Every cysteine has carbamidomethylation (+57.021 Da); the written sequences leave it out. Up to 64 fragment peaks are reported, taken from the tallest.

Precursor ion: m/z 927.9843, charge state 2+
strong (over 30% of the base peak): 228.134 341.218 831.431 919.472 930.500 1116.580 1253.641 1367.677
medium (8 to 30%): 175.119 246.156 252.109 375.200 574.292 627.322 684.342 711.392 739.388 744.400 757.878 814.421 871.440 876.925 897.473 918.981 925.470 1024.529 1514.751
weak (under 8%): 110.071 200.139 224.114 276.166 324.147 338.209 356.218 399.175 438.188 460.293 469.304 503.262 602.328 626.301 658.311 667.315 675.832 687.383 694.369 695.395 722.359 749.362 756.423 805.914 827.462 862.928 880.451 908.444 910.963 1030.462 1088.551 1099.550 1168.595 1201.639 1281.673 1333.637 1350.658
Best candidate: INLFNHWVSGLAQEAR
Posterior probability: 99%
Elemental formula: C84H127N25O23
Theoretical neutral mass: 1853.9537 Da
Residues whose order the peaks leave open: none
Labelled peaks: immonium H (110.071), y1 (175.119), a2 (200.139), internal NH-CO (224.114), b2 (228.134), y2 (246.156), internal NH (252.109), internal HW (324.147), b3 (341.218), y3 (375.200), internal FNH (399.175), internal NHW (438.188), y4 (503.262), y5 (574.292), b5 (602.328), y11²⁺ (627.322), y12-NH3²⁺ (675.832), y12²⁺ (684.342), y6 (687.383), a6 (711.392), b6-NH3 (722.359), b6 (739.388), y7 (744.400), y13-NH3²⁺ (749.362), y13²⁺ (757.878), y14-NH3²⁺ (805.914), y14²⁺ (814.421), y8 (831.431), y15-NH3²⁺ (862.928), y15²⁺ (871.440), a7 (897.473), b7-NH3 (908.444), p-H2O²⁺ (918.981), p-NH3²⁺ (919.472), b7 (925.470), y9 (930.500), b8 (1024.529), y10-NH3 (1099.550), y10 (1116.580), b10 (1168.595), y11 (1253.641), b11 (1281.673), y12-NH3 (1350.658), y12 (1367.677), y13 (1514.751)

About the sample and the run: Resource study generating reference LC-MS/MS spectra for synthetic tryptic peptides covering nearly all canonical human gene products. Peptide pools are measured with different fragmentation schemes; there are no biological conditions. The sample: run type: standard. Frag. method: HCD. Sample: chemically synthesised peptides.